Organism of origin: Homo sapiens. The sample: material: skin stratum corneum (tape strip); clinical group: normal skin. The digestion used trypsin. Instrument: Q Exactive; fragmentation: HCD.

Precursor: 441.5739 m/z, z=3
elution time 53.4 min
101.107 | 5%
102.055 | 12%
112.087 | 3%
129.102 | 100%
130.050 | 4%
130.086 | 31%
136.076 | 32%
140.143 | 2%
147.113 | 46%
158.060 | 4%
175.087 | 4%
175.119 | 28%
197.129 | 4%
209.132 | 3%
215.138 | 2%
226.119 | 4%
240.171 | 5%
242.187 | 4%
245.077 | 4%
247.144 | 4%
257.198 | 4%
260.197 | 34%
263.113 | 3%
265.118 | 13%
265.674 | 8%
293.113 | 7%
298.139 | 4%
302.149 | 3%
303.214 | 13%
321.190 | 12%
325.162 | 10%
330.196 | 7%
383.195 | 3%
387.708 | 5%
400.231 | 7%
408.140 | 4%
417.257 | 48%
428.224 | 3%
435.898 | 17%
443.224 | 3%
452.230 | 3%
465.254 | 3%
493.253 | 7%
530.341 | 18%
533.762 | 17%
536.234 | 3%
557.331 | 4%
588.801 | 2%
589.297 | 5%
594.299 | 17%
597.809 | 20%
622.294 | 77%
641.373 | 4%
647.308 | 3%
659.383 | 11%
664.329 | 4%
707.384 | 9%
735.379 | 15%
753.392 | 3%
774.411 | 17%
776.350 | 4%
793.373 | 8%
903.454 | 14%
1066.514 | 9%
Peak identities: K immonium = 101.11; E immonium = 102.06; R-NH3 immonium = 112.09; y(1)-H2O = 129.10; y(1)-NH3 = 130.09; Y immonium = 136.08; y(1) = 147.11; y(3)^2 = 209.13; y(4)^2 = 265.67; y(5)-H2O^2 = 321.19; y(5)^2 = 330.20; y(3)-NH3 = 400.23; y(3) = 417.26; p-NH3^3 = 435.90; y(4) = 530.34; b(9)^2 = 588.80; y(5)-H2O = 641.37; y(5) = 659.38; b(5) = 664.33; b(6) = 793.37
Matches:
1. QCRIYELRNK (0.50)
Observed mass: 1321.700 Da